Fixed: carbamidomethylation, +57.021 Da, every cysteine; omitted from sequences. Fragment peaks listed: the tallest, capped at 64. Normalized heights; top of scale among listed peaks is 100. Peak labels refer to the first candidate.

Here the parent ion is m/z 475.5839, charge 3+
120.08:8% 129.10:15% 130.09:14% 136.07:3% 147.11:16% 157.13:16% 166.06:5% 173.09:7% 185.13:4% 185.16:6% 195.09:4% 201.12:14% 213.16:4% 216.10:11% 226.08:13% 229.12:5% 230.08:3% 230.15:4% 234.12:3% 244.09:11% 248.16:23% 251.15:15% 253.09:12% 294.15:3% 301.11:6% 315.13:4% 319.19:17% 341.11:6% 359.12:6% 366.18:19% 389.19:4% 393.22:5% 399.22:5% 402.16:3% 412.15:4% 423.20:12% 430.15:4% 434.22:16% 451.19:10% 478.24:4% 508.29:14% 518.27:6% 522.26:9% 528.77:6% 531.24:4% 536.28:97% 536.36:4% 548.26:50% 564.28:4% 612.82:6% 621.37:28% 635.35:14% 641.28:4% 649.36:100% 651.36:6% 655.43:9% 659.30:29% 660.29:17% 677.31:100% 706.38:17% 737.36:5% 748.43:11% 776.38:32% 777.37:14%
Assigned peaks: 147.11 (y1 +K) | 248.16 (y2 +T) | 319.19 (y3 +A) | 434.22 (y4 +D) | 548.26 (y5 +N) | 677.31 (y6 +E) | 776.38 (y7 +V) | 251.15 (b2 +IH) | 366.18 (b3 +D) | 536.28 (b5 +LG) | 649.36 (b6 +L) | 748.43 (b7 +V) | 129.10 (y1-18) | 130.09 (y1-17) | 230.15 (y2-18) | 531.24 (y5-17) | 659.30 (y6-18) | 518.27 (b5-18) | 508.29 (a5) | 621.37 (a6) | 173.09 (internal AT) | 185.16 (internal LV-28) | 201.12 (internal DL-28) | 213.16 (internal LV) | 216.10 (internal EN-28) | 226.08 (internal EN-18) | 229.12 (internal DL) | 230.08 (internal ND) | 244.09 (internal EN) | 253.09 (internal HD) | 301.11 (internal NDA) | 341.11 (internal END-18) | 359.12 (internal END) | 399.22 (internal DLGL) | 402.16 (internal NDAT) | 423.20 (internal HDLG) | 430.15 (internal ENDA)
Candidate sequences:
#1 IHDLGLVENDATK: 0.98
Elemental formula: C61H101N17O22 | Monoisotopic mass: 1423.7307 Da | Error: -0.6 ppm | Explained intensity: 79% | Protein match: Elongation factor-like 1 (CELE_K10C3.5, O17944) | Position in protein: 278-290 | Species: Caenorhabditis elegans | Measured neutral mass: 1423.730 Da

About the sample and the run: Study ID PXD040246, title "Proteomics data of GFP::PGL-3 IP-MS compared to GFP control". The sample was prepared from Caenorhabditis elegans. Experimental condition: material: embryos; treatment: heat stress (26 °C); extract: GFP-Trap immunoprecipitation. The proteins underwent trypsin digestion. Setup: Orbitrap Exploris 480, HCD.